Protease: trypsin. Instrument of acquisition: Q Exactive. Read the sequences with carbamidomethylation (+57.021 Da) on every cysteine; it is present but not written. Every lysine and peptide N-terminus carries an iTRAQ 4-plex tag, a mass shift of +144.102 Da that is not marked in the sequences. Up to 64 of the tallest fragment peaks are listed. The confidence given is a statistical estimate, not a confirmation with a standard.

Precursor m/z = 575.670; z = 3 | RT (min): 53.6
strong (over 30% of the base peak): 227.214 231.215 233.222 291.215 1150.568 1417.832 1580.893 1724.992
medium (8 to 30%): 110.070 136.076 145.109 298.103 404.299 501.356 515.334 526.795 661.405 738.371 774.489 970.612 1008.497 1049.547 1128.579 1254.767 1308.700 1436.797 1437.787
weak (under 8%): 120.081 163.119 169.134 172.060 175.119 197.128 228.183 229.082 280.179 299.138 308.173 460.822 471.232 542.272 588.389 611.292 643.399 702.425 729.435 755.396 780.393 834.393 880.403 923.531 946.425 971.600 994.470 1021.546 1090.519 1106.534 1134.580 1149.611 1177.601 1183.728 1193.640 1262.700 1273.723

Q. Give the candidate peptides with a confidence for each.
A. {"YYAGRPVIEQIK": "99%"}

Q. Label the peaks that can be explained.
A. 291.215 -> y1, 404.299 -> y2, 661.405 -> y4, 774.489 -> y5, 970.612 -> y7, 1183.728 -> y9, 1254.767 -> y10, 1417.832 -> y11, 308.173 -> b1, 471.232 -> b2, 542.272 -> b3, 755.396 -> b5, 1193.640 -> b9, 515.334 -> y3-17, 738.371 -> b5-17, 280.179 -> a1, 1724.992 -> precursor, 136.076 -> Imm-Y, 145.109 -> tag ion

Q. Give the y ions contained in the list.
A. y1, y2, y4, y5, y7, y9, y10 and y11.

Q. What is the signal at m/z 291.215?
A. m/z 291.215 is due to y1, that is, the last residue (K), charge 1+.

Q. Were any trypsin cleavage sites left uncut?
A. No site was missed.